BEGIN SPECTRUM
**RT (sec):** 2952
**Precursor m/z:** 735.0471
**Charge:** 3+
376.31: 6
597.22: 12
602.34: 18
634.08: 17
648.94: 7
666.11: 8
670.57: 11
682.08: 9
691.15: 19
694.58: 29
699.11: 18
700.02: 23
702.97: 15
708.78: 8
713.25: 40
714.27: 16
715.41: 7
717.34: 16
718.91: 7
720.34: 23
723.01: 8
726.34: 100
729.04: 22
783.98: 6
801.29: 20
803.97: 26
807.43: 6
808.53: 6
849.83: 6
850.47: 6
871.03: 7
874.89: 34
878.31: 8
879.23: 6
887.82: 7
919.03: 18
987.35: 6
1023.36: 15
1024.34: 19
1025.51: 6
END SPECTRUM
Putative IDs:
#1 (tmt)-HTEPNETTPLTEPEK(tmt) with a sodium ion in place of a proton (+21.982 Da) (unlocalised) (0.90)
Source protein: Isoform 2 of Neural cell adhesion molecule 1 (Ncam1, P13595-2)
Species: Mus musculus
Precursor neutral mass: 2202.119 Da
Fragment annotation:
376.31: y1
597.22: b3
602.34: y3
634.08: y9(2+)
726.34: b11(2+)
729.04: p-H2O(3+)
801.29: b12(2+)
803.97: y12(2+)
849.83: b13(2+)
919.03: y14(2+)

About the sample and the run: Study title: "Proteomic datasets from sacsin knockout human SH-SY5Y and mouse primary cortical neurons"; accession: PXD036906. The sample was prepared from Mus musculus. Digestion: trypsin. The spectra were recorded with CID fragmentation. The fragment scans are low resolution (about ±0.5 m/z).